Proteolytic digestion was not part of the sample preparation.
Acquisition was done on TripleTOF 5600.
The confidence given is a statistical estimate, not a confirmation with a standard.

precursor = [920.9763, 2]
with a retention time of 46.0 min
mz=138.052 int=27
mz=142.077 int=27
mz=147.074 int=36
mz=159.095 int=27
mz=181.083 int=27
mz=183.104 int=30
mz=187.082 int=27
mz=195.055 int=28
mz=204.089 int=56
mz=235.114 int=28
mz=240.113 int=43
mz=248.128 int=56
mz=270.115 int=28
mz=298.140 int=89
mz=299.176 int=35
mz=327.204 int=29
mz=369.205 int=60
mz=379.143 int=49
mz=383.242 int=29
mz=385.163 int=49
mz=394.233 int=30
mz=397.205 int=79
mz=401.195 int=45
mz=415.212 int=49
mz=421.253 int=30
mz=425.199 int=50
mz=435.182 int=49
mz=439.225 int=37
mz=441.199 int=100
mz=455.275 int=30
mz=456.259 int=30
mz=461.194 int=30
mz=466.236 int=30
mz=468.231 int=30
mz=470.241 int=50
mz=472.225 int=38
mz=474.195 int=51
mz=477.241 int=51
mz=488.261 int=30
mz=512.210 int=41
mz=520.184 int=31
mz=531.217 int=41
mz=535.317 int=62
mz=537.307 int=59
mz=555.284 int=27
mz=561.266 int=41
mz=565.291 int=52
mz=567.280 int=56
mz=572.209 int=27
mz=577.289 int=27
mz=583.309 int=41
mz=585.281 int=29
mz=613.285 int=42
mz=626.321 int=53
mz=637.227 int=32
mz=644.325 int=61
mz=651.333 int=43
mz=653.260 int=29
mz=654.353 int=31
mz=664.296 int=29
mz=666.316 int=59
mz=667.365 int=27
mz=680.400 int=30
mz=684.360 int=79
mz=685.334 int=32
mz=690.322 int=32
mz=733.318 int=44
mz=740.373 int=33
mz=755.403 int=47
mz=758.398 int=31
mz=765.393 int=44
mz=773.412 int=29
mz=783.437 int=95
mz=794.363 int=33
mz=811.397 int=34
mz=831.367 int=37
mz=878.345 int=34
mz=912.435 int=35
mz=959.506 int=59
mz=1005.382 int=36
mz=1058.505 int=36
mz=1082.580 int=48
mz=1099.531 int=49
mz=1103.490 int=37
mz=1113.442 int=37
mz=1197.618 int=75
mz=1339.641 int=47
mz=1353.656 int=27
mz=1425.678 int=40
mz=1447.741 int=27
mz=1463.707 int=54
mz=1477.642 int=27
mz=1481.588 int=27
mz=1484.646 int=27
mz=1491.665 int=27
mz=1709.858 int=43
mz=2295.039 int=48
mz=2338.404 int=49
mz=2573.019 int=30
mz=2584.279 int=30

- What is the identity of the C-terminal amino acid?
  Q = glutamine.

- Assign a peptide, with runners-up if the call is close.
  VPAESVTVWIDPLDATQ
P(correct): 99%

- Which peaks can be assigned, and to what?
  147.074 [y1+] | 248.128 [y2+] | 644.325 [y6+] | 1058.505 [y9+] | 397.205 [b4+] | 583.309 [b6+] | 684.360 [b7+] | 783.437 [b8+] | 1082.580 [b10+] | 1197.618 [b11+] | 626.321 [y6-H2O+] | 1339.641 [y12-H2O+] | 466.236 [b5-H2O+] | 565.291 [b6-H2O+] | 765.393 [b8-H2O+] | 912.435 [parent-NH3++] | 298.140 [PAE internal] | 441.199 [DPLD internal] | 585.281 [PAESVT internal]